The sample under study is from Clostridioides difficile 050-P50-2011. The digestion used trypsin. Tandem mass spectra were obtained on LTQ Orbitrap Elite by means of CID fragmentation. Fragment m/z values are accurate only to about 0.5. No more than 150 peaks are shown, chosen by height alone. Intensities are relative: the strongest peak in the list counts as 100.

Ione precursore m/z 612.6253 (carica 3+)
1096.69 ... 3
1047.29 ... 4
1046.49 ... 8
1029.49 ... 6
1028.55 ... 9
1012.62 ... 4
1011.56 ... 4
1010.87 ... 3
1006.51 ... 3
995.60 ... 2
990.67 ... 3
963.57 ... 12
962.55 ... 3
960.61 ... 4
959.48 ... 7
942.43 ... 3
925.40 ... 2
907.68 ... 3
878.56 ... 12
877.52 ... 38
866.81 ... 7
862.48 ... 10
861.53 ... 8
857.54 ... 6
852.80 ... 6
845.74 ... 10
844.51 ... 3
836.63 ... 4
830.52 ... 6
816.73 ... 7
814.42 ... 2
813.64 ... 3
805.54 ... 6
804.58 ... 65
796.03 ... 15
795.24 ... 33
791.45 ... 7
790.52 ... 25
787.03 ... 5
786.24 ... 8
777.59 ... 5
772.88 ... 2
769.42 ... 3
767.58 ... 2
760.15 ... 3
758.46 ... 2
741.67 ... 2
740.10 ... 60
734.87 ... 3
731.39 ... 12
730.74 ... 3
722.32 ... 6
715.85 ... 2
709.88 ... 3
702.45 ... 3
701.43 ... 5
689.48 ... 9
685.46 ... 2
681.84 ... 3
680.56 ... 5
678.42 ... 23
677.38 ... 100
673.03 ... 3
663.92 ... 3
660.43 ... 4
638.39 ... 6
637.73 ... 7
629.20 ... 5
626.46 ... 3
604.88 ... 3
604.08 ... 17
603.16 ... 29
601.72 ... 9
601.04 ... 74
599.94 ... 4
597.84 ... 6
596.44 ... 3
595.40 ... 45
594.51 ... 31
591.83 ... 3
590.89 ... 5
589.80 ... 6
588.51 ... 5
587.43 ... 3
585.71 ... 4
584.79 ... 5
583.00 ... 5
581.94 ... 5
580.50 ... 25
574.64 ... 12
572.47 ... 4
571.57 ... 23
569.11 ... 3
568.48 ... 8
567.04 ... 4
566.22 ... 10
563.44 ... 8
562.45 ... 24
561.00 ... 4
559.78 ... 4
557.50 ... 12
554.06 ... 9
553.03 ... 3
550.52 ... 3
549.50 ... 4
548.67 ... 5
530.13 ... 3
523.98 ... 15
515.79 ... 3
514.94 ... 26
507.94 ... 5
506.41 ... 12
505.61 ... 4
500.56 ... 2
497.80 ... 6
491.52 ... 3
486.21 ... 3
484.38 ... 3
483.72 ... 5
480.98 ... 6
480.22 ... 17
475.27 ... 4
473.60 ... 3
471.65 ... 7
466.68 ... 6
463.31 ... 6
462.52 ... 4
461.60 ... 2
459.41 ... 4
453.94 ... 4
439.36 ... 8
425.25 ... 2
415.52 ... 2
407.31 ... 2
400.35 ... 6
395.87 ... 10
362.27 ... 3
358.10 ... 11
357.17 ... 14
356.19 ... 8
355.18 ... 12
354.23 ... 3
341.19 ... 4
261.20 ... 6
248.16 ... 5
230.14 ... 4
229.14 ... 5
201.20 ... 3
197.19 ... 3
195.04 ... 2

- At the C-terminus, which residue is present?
  K (lysine).

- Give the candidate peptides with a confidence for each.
  NNETKNEESIDSNLTK
Conf.: secure

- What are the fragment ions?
  248.16 → y2
475.27 → y4
562.45 → y5
677.38 → y6
790.52 → y7
395.87 → y7^2
877.52 → y8
1006.51 → y9
568.48 → y10^2
689.48 → y12^2
740.10 → y13^2
804.58 → y14^2
229.14 → b2
587.43 → b5
701.43 → b6
830.52 → b7
959.48 → b8
480.22 → b8^2
1046.49 → b9
523.98 → b9^2
580.50 → b10^2
795.24 → b14^2
845.74 → b15^2
1028.55 → b9-H2O
514.94 → b9-H2O^2
571.57 → b10-H2O^2
563.44 → y5 13C
678.42 → y6 13C
791.45 → y7 13C
878.56 → y8 13C
960.61 → b8 13C
1029.49 → b9-H2O 13C
1047.29 → b9 13C

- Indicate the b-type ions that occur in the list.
  b2, b5, b6, b7, b8, b9, b10, b14 and b15.

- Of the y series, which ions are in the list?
  y2, y4, y5, y6, y7, y8, y9, y10, y12, y13 and y14.